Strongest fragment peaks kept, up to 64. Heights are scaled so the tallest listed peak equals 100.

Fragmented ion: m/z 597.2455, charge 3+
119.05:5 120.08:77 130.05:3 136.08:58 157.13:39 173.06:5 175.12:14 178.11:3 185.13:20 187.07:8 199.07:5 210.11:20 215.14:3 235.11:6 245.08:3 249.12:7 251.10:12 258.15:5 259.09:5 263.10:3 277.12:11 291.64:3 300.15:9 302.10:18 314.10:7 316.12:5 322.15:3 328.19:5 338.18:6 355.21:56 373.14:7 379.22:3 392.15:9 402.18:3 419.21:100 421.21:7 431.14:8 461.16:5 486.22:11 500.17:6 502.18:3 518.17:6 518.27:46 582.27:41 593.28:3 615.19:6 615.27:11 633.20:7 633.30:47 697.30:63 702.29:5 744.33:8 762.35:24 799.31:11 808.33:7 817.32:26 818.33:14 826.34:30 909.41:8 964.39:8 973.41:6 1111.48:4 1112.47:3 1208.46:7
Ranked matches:
1. ALDGEESDFEDYPM[Oxidation]R (99%)
Mods: oxidation on M14 | Chemical formula: C75H108N18O31S | Precursor error: -0.1 ppm | Matched intensity: 86% | From protein: Spindle and kinetochore-associated protein 3 (SKA3, Q8IX90) | Precursor neutral mass: 1788.715 Da
Peaks accounted for: {"imm(F)": 120.08, "imm(Y)": 136.08, "a2": 157.13, "DG internal": 173.06, "y1": 175.12, "y3-64(2+)": 178.11, "b2": 185.13, "GE internal": 187.07, "y3(2+)": 210.11, "DF-28 internal": 235.11, "ED internal": 245.08, "FE-28 internal": 249.12, "y2-64": 258.15, "EE internal": 259.09, "DF internal": 263.10, "FE internal": 277.12, "y4(2+)": 291.64, "b3": 300.15, "DGE internal": 302.10, "GEE internal": 316.12, "y2": 322.15, "y3-64": 355.21, "DFE internal": 392.15, "y3-17": 402.18, "y3": 419.21, "DGEE internal": 431.14, "b5": 486.22, "y4-64": 518.27, "y4": 582.27, "y5-64": 633.30, "y5": 697.30, "b7": 702.29, "y6-64": 762.35, "b8-18": 799.31, "y6-18": 808.33, "b8": 817.32, "y6": 826.34, "y7-64": 909.41, "b9": 964.39, "y7": 973.41, "b11": 1208.46}

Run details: Biological source: Homo sapiens. Protein digestion was performed with trypsin. MS2 fragmentation method: HCD.